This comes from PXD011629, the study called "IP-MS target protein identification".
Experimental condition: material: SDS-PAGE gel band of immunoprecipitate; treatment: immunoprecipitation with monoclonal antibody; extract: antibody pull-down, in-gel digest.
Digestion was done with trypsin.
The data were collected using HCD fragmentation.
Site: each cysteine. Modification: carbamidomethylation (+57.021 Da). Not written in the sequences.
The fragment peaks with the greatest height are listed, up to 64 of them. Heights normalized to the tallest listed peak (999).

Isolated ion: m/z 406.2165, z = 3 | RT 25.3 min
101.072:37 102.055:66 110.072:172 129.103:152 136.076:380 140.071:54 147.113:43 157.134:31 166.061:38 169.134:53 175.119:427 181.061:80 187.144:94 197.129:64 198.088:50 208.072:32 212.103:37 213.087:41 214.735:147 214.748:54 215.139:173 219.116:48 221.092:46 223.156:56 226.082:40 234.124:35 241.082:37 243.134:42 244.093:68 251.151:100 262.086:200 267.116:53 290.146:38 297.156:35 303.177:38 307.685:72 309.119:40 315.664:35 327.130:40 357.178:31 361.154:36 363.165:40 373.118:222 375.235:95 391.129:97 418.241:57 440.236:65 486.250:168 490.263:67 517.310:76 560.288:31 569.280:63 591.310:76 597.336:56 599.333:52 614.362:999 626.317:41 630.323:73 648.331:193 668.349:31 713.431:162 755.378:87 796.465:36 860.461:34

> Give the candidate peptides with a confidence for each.
IENM(+15.99)VPVKDR, 99%

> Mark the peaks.
- y1, 175.119
- y2, 290.146
- y3, 418.241
- y4, 517.310
- y5, 614.362
- y5^2, 307.685
- y6, 713.431
- y7, 860.461
- b2, 243.134
- b3, 357.178
- y5-NH3, 597.336
- y7-CH4SO, 796.465
- a2, 215.139
- int NM(+15.99)V, 361.154
- int ENM(+15.99)-H2O, 373.118
- int ENM(+15.99), 391.129
- imm. E, 102.055